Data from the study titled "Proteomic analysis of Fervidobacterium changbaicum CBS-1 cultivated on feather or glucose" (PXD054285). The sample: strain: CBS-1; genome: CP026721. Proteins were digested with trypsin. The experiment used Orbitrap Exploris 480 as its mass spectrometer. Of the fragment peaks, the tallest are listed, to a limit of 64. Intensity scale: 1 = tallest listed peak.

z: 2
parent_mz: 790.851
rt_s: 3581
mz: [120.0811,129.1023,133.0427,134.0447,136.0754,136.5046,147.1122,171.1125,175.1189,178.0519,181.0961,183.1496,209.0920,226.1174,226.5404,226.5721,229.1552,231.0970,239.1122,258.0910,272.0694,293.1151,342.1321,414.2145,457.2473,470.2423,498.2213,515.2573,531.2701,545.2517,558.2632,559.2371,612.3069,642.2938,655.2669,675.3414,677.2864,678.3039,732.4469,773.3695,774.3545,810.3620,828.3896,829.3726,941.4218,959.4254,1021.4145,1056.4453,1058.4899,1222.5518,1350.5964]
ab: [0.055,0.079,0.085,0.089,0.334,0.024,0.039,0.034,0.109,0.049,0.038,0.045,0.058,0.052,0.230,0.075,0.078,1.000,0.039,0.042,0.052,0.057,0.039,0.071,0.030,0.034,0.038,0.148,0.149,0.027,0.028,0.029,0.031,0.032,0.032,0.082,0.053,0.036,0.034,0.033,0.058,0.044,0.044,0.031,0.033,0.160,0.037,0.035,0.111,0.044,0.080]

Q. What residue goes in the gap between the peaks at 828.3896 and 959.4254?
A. A difference of 131.0358 is observed; it matches methionine (M), residue mass 131.0405.

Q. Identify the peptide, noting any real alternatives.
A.
1. YIHTPSEMVYEPD, almost certain

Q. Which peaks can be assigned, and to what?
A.
134.04  y_1
231.10  y_2
414.21  b_3
515.26  b_4
612.31  b_5
828.39  b_7
959.43  b_8
1058.49  b_9
1350.60  b_11
342.13  y_3-H2O
810.36  b_7-H2O
941.42  b_8-H2O
239.11  internal-HT
136.08  imm. Y